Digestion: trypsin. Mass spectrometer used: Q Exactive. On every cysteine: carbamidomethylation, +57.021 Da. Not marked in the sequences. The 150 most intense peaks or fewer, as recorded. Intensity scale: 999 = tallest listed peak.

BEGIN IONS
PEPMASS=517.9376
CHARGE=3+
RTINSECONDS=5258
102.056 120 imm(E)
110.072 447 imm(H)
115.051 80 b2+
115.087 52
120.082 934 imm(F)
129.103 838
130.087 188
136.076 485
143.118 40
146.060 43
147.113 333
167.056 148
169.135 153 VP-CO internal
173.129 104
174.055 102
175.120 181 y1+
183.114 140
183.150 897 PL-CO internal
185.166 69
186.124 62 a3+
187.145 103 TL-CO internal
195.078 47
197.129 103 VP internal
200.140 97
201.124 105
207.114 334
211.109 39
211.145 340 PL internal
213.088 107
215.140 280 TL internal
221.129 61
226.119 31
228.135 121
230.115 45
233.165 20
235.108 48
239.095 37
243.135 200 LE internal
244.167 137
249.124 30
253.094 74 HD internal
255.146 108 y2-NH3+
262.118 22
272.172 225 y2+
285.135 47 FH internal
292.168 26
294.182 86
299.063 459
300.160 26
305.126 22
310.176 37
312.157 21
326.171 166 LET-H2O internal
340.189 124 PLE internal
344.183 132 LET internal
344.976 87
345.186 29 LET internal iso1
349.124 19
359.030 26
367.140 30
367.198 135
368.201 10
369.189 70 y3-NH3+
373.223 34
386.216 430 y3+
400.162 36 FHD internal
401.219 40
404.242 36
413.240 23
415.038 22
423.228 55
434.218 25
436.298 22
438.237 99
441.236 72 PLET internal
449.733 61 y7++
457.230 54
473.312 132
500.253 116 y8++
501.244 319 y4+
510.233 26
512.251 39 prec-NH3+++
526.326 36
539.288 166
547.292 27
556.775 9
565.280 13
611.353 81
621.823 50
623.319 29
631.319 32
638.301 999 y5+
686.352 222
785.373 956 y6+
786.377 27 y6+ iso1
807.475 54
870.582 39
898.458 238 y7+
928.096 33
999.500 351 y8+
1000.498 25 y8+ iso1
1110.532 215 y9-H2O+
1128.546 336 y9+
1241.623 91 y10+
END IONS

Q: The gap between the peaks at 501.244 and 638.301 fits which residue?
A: Difference 137.057, in line with histidine (H) (residue mass 137.059).

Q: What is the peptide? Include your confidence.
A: GGVPLETLFHDNPR (0.99)

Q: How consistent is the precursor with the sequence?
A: The theoretical value, m/z 517.9353, yields a relative error of +4.4 ppm.

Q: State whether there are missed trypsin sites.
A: Zero.